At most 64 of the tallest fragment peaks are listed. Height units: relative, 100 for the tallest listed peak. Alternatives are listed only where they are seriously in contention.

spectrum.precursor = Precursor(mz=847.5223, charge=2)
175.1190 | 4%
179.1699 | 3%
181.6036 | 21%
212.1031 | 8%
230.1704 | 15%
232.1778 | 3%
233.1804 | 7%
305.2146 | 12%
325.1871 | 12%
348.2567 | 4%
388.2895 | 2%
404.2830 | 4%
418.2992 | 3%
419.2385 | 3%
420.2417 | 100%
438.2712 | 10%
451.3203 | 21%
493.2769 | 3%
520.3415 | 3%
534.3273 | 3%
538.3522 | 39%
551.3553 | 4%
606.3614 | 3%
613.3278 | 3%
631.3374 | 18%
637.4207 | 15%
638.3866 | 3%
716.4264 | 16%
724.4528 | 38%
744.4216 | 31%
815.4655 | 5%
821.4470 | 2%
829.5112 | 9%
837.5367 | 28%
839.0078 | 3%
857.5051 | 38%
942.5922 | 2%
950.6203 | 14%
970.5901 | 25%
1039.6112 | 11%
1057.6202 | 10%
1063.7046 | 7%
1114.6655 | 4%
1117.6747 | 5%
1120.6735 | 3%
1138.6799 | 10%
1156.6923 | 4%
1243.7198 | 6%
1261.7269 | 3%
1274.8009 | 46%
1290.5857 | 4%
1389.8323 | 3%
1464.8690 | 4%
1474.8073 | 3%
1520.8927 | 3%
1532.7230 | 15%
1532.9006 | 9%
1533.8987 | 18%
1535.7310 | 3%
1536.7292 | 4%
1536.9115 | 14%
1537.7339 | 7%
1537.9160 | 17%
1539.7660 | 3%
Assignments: [(451.3203, "y1"), (538.3522, "y2"), (637.4207, "y3"), (724.4528, "y4"), (837.5367, "y5"), (950.6203, "y6"), (1063.7046, "y7"), (1274.8009, "y9"), (420.2417, "b1"), (631.3374, "b3"), (744.4216, "b4"), (857.5051, "b5"), (970.5901, "b6"), (1057.6202, "b7"), (1156.6923, "b8"), (1243.7198, "b9"), (520.3415, "y2-H2O"), (613.3278, "b3-H2O"), (1039.6112, "b7-H2O"), (1138.6799, "b8-H2O"), (716.4264, "a4"), (829.5112, "a5"), (942.5922, "a6"), (839.0078, "parent-NH3²⁺"), (212.1031, "internal-PN"), (325.1871, "internal-PNL"), (438.2712, "internal-PNLL"), (551.3553, "internal-PNLLL"), (638.3866, "internal-PNLLLS"), (305.2146, "intact tag")]
Potential peptides:
* [TMTpro]-DPNLLLSVSK[TMTpro]	secure
Modified residues: a TMTpro tag on the N-terminus and a TMTpro tag on K10 | Chemical formula: C64[13C]14H134N14[15N]4O22 | Calculated mass: 1693.0271 Da | Taxon: Mus musculus | Order not shown by the fragments: P2-N3

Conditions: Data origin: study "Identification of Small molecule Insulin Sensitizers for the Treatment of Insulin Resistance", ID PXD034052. Species: Mus musculus. Experimental condition: multiplex: pooled TMTpro-16plex channels of mixed experimental conditions. The peptides result from digestion with trypsin. The peptide ions were fragmented by HCD; the mass spectrometer was Orbitrap Eclipse.